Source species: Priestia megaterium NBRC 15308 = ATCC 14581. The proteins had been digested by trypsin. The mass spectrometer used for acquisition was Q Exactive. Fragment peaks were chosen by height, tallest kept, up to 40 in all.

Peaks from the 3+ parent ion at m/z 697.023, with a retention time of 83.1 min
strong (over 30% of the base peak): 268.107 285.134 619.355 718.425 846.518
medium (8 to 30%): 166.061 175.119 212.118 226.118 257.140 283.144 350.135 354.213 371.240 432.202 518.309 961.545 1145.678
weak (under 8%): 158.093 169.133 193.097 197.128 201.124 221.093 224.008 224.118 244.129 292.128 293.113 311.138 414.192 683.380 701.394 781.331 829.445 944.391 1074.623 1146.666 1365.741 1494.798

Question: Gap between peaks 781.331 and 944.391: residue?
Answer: The peaks are 163.060 apart, matching tyrosine (Y) with residue mass 163.063.

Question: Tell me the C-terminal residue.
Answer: Arginine, written R.

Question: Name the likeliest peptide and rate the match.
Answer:
  FHFYEGYALDKVTFPVR | 99%

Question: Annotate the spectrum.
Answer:
* 285.134 = b2
* 619.355 = y5
* 718.425 = y6
* 846.518 = y7
* 961.545 = y8
* 175.119 = y1
* 432.202 = b3
* 283.144 = int(FY-CO)
* 371.240 = y3
* 257.140 = a2
* 1145.678 = y10
* 354.213 = y3-NH3
* 518.309 = y4
* 350.135 = int(YEG)
* 197.128 = int(PV)
* 311.138 = int(FY)
* 293.113 = int(YE)
* 169.133 = int(PV-CO)
* 201.124 = int(VT)
* 414.192 = b3-H2O
* 1074.623 = y9
* 944.391 = b7
* 683.380 = y12++
* 193.097 = int(GY-CO)
* 1365.741 = y12
* 781.331 = b6
* 701.394 = y6-NH3
* 221.093 = int(GY)
* 292.128 = int(GYA)
* 244.129 = int(DK)
* 1494.798 = y13
* 158.093 = y1-NH3

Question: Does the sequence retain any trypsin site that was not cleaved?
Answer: The peptide has 1, after K11.

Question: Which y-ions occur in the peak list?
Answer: y1, y3, y4, y5, y6, y7, y8, y9, y10, y12 and y13.

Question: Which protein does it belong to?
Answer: Purine nucleoside phosphorylase (BG04_1312, A0A0B6ALW1), residues 81 to 97.

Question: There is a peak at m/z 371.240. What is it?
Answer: The ion at m/z 371.240 is y3, corresponding to the last 3 residues (PVR), charge 1+.